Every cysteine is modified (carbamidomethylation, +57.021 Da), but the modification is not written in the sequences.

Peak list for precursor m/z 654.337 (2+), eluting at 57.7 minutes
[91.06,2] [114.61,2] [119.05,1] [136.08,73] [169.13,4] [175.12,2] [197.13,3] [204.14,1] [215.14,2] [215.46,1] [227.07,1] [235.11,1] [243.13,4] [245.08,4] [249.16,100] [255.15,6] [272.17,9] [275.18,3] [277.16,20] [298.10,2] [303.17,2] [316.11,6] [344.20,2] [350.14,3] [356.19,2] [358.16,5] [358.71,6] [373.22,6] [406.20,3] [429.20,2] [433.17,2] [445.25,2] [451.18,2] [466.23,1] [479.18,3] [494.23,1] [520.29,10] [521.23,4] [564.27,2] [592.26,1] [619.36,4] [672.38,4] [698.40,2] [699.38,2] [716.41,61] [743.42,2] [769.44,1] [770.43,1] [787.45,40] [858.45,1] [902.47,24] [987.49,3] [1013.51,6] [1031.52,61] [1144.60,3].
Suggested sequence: YIEDAPVFTPR
Confidence: confident, 99%
Chemical formula: C61H90N14O18; Calculated mass: 1306.6558 Da; Explained intensity: 93%; Cleavages seen: 10 of 10; Precursor neutral mass: 1306.659 Da
Labelled peaks:
[91.06,2](n/a) [114.61,2](n/a) [119.05,1](n/a) [136.08,73](imm Y) [169.13,4](internal PV-CO) [175.12,2](y1) [197.13,3](internal PV) [204.14,1](n/a) [215.14,2](internal IE-CO) [215.46,1](n/a) [227.07,1](internal ED-H2O) [235.11,1](n/a) [243.13,4](internal IE) [245.08,4](internal ED) [249.16,100](a2) [255.15,6](y2-NH3) [272.17,9](y2) [275.18,3](n/a) [277.16,20](b2) [298.10,2](internal EDA-H2O) [303.17,2](n/a) [316.11,6](internal EDA) [344.20,2](internal PVF) [350.14,3](n/a) [356.19,2](y3-NH3) [358.16,5](internal IED) [358.71,6](y6²⁺) [373.22,6](y3) [406.20,3](b3) [429.20,2](internal IEDA) [433.17,2](n/a) [445.25,2](internal PVFT) [451.18,2](n/a) [466.23,1](n/a) [479.18,3](n/a) [494.23,1](n/a) [520.29,10](y4) [521.23,4](b4) [564.27,2](a5) [592.26,1](b5) [619.36,4](y5) [672.38,4](n/a) [698.40,2](y6-H2O) [699.38,2](y6-NH3) [716.41,61](y6) [743.42,2](n/a) [769.44,1](y7-H2O) [770.43,1](y7-NH3) [787.45,40](y7) [858.45,1](n/a) [902.47,24](y8) [987.49,3](n/a) [1013.51,6](y9-H2O) [1031.52,61](y9) [1144.60,3](y10).

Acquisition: The sample was obtained from Methanococcus maripaludis. Experimental condition: strain: JJ (DSM 2067); genome: CP026606; material: cells; medium: McSe medium. The sample was digested using trypsin. The mass spectrometer used was Q Exactive, with HCD as the fragmentation method.